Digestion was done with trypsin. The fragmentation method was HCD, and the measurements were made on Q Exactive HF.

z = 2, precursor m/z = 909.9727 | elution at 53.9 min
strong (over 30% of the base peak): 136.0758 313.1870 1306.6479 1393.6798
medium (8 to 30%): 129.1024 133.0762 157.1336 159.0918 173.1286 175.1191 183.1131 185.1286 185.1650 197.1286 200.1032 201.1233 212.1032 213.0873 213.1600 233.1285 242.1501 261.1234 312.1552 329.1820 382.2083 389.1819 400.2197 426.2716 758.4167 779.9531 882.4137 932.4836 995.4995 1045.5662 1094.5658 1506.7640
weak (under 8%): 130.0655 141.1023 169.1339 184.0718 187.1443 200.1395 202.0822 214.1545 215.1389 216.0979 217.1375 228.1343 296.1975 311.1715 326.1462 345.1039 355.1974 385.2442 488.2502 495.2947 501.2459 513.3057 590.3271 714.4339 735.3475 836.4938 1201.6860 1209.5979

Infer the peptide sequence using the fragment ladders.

The precursor sits at m/z 909.9727 with charge 2+, so the neutral mass is 1817.931 Da.

For the y series, read from the C-terminus and start from water plus a proton (19.018):
y1 175.1191: +156.1013 = R
y3 501.2459: +326.1268 = tentatively Y + Y
y5 735.3475: +234.1016 = possibly A + Y, or F + S, or H + P (order not shown)
y6 882.4137: +147.0662 = F
y7 995.4995: +113.0858 = L/I
y8 1094.5658: +99.0663 = V
y9 1209.5979: +115.0321 = D
y10 1306.6479: +97.0500 = P
y11 1393.6798: +87.0319 = S
y12 1506.7640: +113.0842 = L/I
Delta (MH+ - last y): 312.17 = an unassigned stretch

Reading the b ions from the N-terminus, with a proton (1.007) as the start:
b2 185.1286: +184.1213 = possibly A + L/I (order not shown)
b3 313.1870: +128.0584 = Q
b4 426.2716: +113.0846 = L/I
b5 513.3057: +87.0341 = S

Sequence with mass gaps: {184.1213}QLSPDVLF{234.1016}{326.1268}R. Any L could be I.

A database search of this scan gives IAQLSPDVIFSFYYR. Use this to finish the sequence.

The gap of 184.1213 is IA, calculated 184.121.
The gap of 234.1016 is SF, calculated 234.100.
The gap of 326.1268 is YY, calculated 326.127.
Peptide mass: 1817.935 Da (calculated).

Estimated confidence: almost certain, 99%
Fragment annotation: 1306.6479 y10; 313.1870 b3; 1393.6798 y11; 136.0758 immonium Y; 185.1650 internal-VI-CO; 882.4137 y6; 200.1032 internal-AQ; 185.1286 b2; 1506.7640 y12; 1094.5658 y8; 242.1501 internal-QL; 201.1233 internal-LS; 995.4995 y7; 213.1600 internal-VI; 312.1552 internal-PDV; 173.1286 internal-LS-CO; 175.1191 y1; 157.1336 a2; 329.1820 internal-QLS; 400.2197 internal-AQLS; 426.2716 b4; 213.0873 internal-PD; 183.1131 internal-LS-H2O; 735.3475 y5; 311.1715 internal-QLS-H2O; 214.1545 internal-QL-CO; 1209.5979 y9; 513.3057 b5; 501.2459 y3; 495.2947 b5-H2O